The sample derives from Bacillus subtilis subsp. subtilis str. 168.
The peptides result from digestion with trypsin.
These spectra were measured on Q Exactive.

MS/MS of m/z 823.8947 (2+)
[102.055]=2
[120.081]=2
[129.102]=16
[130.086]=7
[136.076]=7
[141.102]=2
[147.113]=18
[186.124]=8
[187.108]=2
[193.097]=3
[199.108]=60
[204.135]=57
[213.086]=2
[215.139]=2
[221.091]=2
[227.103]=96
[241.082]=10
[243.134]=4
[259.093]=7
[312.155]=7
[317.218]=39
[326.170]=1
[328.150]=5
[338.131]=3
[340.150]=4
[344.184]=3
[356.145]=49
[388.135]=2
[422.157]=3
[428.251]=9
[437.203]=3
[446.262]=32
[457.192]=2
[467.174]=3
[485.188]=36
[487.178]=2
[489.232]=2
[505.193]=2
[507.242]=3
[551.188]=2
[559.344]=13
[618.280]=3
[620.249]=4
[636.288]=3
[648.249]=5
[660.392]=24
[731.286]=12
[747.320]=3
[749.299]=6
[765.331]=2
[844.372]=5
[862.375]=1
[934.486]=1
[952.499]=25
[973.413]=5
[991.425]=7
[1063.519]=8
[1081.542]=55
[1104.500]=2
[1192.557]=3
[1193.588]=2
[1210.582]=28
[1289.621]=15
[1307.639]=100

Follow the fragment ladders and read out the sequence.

The precursor at m/z 823.8947, charge 2+, has a neutral mass of 1645.775 Da.

y ladder from the C-terminus, baseline water + proton = 19.018:
y1 147.113: +128.095 = K
y2 204.135: +57.022 = G
y3 317.218: +113.083 = L/I
y4 446.262: +129.044 = E
y5 559.344: +113.082 = L/I
y6 660.392: +101.048 = T
y8 952.499: +292.107 = a gap (could be E + Y, in either order)
y9 1081.542: +129.043 = E
y10 1210.582: +129.040 = E
y11 1307.639: +97.057 = P
From the final y ion to the full peptide (MH+): 339.14 = a gap that this step does not resolve

Here is the b series, read from the N-terminus and starting from a proton (1.007):
b2 241.082: +240.075 = a gap (could be C + H, in either order)
b3 340.150: +99.068 = V
b4 437.203: +97.053 = P

Reading, N- to C-terminus: [240.075]VPEE[292.107]TLELGK (unresolved stretches are given as masses). Any L could be I.

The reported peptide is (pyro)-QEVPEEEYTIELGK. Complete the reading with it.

The gap of 240.075 is (pyro)-QE, calculated 240.075.
The gap of 292.107 is EY, calculated 292.106.
The whole peptide comes to 1645.772 Da, against 1645.775 measured.

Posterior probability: 0.99
Fragment annotation:
| m/z | ion |
|---|---|
| 102.055 | imm(E) |
| 129.102 | y1-18 |
| 130.086 | y1-17 |
| 136.076 | imm(Y) |
| 147.113 | y1 |
| 186.124 | y2-18 |
| 187.108 | y2-17 |
| 199.108 | internal PE-28 |
| 204.135 | y2 |
| 213.086 | a2 |
| 215.139 | internal TI |
| 227.103 | internal PE |
| 241.082 | b2 |
| 243.134 | internal IE |
| 259.093 | internal EE |
| 312.155 | a3 |
| 317.218 | y3 |
| 326.170 | internal EVP |
| 340.150 | b3 |
| 344.184 | internal TIE |
| 356.145 | internal PEE |
| 388.135 | internal EEE |
| 422.157 | internal EEY |
| 428.251 | y4-18 |
| 437.203 | b4 |
| 446.262 | y4 |
| 485.188 | internal PEEE |
| 507.242 | internal EYTI |
| 559.344 | y5 |
| 648.249 | internal PEEEY |
| 660.392 | y6 |
| 749.299 | internal PEEEYT |
| 934.486 | y8-18 |
| 952.499 | y8 |
| 1081.542 | y9 |
| 1210.582 | y10 |
| 1289.621 | y11-18 |
| 1307.639 | y11 |